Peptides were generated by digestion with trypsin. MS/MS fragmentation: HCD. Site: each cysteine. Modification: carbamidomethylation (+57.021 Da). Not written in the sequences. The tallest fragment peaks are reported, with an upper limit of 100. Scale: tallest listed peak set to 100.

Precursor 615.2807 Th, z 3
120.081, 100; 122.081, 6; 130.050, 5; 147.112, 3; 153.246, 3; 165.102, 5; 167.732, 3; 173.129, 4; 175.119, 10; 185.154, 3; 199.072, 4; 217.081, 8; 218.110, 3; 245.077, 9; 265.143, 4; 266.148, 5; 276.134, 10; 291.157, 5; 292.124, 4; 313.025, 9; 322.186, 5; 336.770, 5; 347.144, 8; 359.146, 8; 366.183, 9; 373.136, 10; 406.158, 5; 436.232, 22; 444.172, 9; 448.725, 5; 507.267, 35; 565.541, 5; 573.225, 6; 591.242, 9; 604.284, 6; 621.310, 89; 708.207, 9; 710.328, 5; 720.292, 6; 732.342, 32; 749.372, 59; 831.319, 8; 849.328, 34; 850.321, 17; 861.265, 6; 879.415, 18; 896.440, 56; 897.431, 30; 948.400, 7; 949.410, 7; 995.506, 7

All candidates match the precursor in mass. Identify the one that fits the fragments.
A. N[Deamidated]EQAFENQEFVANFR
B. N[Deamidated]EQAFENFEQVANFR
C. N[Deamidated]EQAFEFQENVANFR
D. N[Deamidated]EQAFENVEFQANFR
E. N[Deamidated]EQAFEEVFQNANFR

Option E.

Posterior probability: 99%
Marked peaks: 120.081 imm(F); 621.310 y5; 749.372 y6; 896.440 y7; 507.267 y4; 849.328 b7; 732.342 y6-NH3; 436.232 y3; 879.415 y7-NH3; 175.119 y1; 276.134 FQ internal; 373.136 b3; 245.077 b2; 444.172 b4; 591.242 b5; 217.081 a2; 831.319 b7-H2O; 995.506 y8; 949.410 b8 iso1; 948.400 b8; 720.292 b6; 604.284 y5-NH3; 573.225 b5-H2O; 322.186 y2; 448.725 y7²⁺; 406.158 FEE internal